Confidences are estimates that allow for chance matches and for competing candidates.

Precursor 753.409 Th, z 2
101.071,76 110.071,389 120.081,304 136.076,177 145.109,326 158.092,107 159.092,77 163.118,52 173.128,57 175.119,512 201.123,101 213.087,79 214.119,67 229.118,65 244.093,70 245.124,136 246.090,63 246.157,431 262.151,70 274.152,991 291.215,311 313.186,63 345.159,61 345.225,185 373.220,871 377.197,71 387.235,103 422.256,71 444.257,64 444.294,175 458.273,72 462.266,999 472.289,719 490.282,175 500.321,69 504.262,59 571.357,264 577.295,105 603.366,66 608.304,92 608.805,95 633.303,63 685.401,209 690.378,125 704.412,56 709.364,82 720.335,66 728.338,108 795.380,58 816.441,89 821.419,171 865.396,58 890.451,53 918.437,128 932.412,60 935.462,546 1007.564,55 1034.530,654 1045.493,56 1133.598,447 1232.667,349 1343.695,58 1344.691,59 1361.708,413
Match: (itraq4)-EVVVNMLN(deam)SLSR - high
Theoretical neutral mass: 1504.8041 Da; Explained intensity: 71%; Bond coverage: 10 of 11; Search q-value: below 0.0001; Measured neutral mass: 1504.803 Da
Peaks accounted for: tag ion 145.109 | y1-NH3 158.092 | internal SL-CO 173.128 | y1 175.119 | internal SL 201.123 | internal VN 214.119 | internal LN(deam) 229.118 | y2-NH3 245.124 | internal NM 246.090 | a1 246.157 | y2 262.151 | b1 274.152 | internal VVN 313.186 | internal VNM 345.159 | a2 345.225 | b2 373.220 | y4-H2O 444.257 | a3 444.294 | y4 462.266 | b3 472.289 | b4 571.357 | y5 577.295 | b5 685.401 | y6 690.378 | b6 816.441 | y7 821.419 | y8-NH3 918.437 | y8 935.462 | y9 1034.530 | y10 1133.598 | y11 1232.667

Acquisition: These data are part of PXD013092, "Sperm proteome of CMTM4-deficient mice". The sample was sourced from Mus musculus. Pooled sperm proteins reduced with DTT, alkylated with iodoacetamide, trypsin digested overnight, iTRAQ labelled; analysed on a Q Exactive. Sample conditions: material: sperm; itraq mix: Cmtm4 knockout and wild type. Enzyme: trypsin. MS used: Q Exactive.